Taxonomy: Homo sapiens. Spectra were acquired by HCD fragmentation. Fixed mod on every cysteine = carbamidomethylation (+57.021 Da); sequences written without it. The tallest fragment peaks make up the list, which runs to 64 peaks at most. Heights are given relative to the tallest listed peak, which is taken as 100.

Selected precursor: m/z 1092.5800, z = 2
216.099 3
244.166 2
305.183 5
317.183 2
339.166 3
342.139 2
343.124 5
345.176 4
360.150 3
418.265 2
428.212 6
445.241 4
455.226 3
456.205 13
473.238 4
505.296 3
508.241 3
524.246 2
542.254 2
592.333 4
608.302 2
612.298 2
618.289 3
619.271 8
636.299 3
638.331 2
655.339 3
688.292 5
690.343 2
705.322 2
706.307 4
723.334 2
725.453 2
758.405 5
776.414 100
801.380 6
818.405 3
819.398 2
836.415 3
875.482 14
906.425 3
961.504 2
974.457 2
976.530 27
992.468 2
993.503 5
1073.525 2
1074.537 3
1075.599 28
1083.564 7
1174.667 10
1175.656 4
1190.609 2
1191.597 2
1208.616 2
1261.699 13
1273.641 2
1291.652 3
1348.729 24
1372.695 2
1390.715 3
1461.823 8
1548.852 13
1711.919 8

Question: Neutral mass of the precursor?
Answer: The value is 2183.145 Da, the product of (m/z − 1.00728) and 2.

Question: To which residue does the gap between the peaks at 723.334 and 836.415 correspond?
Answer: The spacing comes out at 113.081. That corresponds to leucine or isoleucine (L/I), residue mass 113.084.

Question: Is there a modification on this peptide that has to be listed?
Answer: No, nothing to report.

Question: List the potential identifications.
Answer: QSSGLYSLSSVVTVPSSSLGTK
Conf.: good, 90%

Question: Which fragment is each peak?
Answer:
- 305.183: y3
- 418.265: y4
- 505.296: y5
- 592.333: y6
- 776.414: y8
- 875.482: y9
- 976.530: y10
- 1075.599: y11
- 1174.667: y12
- 1261.699: y13
- 1348.729: y14
- 1461.823: y15
- 1548.852: y16
- 1711.919: y17
- 216.099: b2
- 360.150: b4
- 473.238: b5
- 636.299: b6
- 723.334: b7
- 836.415: b8
- 1208.616: b12
- 758.405: y8-H2O
- 342.139: b4-H2O
- 343.124: b4-NH3
- 455.226: b5-H2O
- 456.205: b5-NH3
- 618.289: b6-H2O
- 619.271: b6-NH3
- 705.322: b7-H2O
- 706.307: b7-NH3
- 818.405: b8-H2O
- 819.398: b8-NH3
- 906.425: b9-NH3
- 992.468: b10-H2O
- 1190.609: b12-H2O
- 1191.597: b12-NH3
- 1291.652: b13-H2O
- 1390.715: b14-H2O
- 445.241: a5
- 608.302: a6
- 1083.564: prec-H2O++
- 345.176: internal SSGL